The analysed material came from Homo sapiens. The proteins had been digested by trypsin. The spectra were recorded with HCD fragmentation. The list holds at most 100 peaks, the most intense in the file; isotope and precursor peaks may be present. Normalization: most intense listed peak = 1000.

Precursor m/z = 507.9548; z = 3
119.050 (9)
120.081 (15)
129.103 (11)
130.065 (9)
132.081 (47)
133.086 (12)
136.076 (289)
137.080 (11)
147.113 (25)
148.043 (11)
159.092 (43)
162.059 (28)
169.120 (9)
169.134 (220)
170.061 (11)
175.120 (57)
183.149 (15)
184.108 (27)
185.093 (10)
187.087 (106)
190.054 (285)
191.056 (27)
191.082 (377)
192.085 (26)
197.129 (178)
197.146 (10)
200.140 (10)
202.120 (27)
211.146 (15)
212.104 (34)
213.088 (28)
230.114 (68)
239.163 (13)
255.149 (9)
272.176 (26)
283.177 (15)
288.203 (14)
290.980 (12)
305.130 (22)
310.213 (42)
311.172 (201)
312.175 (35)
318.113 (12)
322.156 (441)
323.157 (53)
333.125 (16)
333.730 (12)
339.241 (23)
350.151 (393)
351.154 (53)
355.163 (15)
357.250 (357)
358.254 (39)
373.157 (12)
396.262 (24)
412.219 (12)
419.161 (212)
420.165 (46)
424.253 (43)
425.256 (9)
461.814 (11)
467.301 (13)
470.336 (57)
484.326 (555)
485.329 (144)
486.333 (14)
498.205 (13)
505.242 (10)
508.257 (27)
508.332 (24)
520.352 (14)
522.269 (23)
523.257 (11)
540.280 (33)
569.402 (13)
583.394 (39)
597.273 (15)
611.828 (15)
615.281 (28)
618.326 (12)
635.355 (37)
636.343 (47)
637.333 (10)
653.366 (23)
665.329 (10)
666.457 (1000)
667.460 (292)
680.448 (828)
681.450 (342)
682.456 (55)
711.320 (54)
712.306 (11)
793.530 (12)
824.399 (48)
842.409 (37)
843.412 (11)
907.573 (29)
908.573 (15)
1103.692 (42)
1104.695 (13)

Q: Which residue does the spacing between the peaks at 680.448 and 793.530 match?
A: Delta = 113.082; match: leucine or isoleucine (L/I) (residue mass 113.084).

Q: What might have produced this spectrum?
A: {"[Acetyl]-M[Oxidation]QTPVNIPVPVLR": "99%"}

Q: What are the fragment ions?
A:
  175.120 y1
  288.203 y2
  484.326 y4
  583.394 y5
  680.448 y6
  793.530 y7
  907.573 y8
  1103.692 y10
  190.054 b1
  318.113 b2
  419.161 b3
  615.281 b5
  842.409 b7
  467.301 y4-NH3
  355.163 b3-CH4SO
  498.205 b4-H2O
  597.273 b5-H2O
  665.329 b6-CH4SO
  711.320 b6-H2O
  712.306 b6-NH3
  824.399 b7-H2O
  162.059 a1
  310.213 int(IPV)
  311.172 int(PVN)
  412.219 int(TPVN)
  191.056 b1 13C
  312.175 int(PVN) 13C
  420.165 b3 13C
  485.329 y4 13C
  486.333 y4 13C2
  681.450 y6 13C
  682.456 y6 13C2
  843.412 b7 13C
  908.573 y8 13C
  1104.695 y10 13C

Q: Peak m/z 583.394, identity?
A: m/z: 583.394 | Ion: y5 | Description: the last 5 residues (VPVLR), charge 1+